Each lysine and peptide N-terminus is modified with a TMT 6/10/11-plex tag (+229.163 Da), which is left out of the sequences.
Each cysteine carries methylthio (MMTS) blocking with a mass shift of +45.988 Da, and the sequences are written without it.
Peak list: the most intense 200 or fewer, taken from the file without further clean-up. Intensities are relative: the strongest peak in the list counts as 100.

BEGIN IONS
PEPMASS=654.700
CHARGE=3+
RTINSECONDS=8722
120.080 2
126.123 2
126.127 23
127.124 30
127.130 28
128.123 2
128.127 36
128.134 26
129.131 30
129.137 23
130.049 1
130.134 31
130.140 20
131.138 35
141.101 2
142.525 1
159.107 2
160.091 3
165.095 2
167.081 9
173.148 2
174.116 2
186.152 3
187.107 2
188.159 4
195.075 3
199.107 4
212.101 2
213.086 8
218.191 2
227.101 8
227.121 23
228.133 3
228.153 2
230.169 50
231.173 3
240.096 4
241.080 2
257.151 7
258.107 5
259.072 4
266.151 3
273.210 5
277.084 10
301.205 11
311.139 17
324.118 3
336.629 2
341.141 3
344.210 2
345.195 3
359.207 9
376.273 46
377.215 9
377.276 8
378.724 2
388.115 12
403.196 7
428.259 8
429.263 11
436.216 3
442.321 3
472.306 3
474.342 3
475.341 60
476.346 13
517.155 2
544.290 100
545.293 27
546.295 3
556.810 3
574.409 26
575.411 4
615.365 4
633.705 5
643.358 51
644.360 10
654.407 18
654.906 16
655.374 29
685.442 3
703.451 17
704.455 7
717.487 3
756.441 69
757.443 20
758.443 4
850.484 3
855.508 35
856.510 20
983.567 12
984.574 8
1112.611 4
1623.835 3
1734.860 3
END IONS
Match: AQDVLVQEM[Oxidation]EVVK (secure, 99%)
Molecular formula: C80[13C]8H150N18[15N]2O27S; Monoisotopic mass: 1961.0909 Da; Intensity explained: 78%; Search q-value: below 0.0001; From protein: Cell division cycle 5-like protein (Cdc5l, O08837); Species: Rattus norvegicus
Matched peaks: 126.123 reporter, 126.127 reporter, 127.124 reporter, 127.130 reporter, 128.123 reporter, 128.127 reporter, 128.134 reporter, 129.131 reporter, 129.137 reporter, 130.134 reporter, 130.140 reporter, 131.138 reporter, 228.133 int. VQ, 230.169 intact tag, 231.173 intact tag iso1, 240.096 int. QE-H2O, 258.107 int. QE, 259.072 int. EM[Oxidation]-H2O, 273.210 a1, 277.084 int. EM[Oxidation], 301.205 b1, 376.273 y1, 377.276 y1 iso1, 429.263 b2, 475.341 y2, 476.346 y2 iso1, 544.290 b3, 545.293 b3 iso1, 546.295 b3 iso2, 574.409 y3, 575.411 y3 iso1, 615.365 a4, 643.358 b4, 644.360 b4 iso1, 685.442 y4-H2O, 703.451 y4, 704.455 y4 iso1, 756.441 b5, 757.443 b5 iso1, 758.443 b5 iso2, 850.484 y5, 855.508 b6, 856.510 b6 iso1, 983.567 b7, 984.574 b7 iso1, 1112.611 b8

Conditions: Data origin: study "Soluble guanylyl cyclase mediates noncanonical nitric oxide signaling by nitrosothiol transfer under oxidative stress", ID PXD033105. The study's record names Mus musculus and Rattus norvegicus. Enzyme used for proteolysis: trypsin. Acquired on Q Exactive HF.